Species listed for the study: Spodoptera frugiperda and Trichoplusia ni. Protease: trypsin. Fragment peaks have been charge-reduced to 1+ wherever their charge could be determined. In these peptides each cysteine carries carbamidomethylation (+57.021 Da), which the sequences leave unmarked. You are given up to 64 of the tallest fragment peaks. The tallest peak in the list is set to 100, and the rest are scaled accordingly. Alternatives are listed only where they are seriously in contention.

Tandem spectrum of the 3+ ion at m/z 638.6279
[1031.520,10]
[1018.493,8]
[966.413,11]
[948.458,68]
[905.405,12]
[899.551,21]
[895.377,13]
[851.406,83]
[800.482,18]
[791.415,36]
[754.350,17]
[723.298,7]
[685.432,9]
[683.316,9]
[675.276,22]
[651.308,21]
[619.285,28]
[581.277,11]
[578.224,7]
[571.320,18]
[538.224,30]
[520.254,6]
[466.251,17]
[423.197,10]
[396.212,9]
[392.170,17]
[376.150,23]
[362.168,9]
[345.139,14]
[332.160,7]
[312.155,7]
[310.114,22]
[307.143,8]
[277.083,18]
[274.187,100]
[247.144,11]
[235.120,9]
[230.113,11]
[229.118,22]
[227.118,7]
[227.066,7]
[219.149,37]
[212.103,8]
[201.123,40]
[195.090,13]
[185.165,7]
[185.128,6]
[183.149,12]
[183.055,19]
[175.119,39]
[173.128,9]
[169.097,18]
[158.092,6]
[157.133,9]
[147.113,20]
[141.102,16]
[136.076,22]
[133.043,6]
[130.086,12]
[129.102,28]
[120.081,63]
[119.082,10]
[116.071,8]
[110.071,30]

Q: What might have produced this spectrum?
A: GHDIDIEDAPPAYMDVR
Match probability: 99%
Not ruled out: none

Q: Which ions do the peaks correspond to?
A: y1 at 175.12, y2 at 274.19, y4 at 520.25, y5 at 683.32, y6 at 754.35, y7 at 851.41, y8 at 948.46, b3 at 310.11, b4 at 423.20, b4(2+) at 212.10, b5 at 538.22, b6 at 651.31, b8 at 895.38, b9 at 966.41, y1-NH3 at 158.09, int(AP-CO) at 141.10, int(AP) at 169.10, int(DI-CO) at 201.12, int(DI) at 229.12, int(PAY) at 332.16, int(PAYMD) at 578.22, int(PPAYMD) at 675.28, H immonium at 110.07, Y immonium at 136.08

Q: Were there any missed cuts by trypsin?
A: No missed sites.

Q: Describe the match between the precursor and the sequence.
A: The error is -0.3 ppm relative to the theoretical m/z of 638.6281.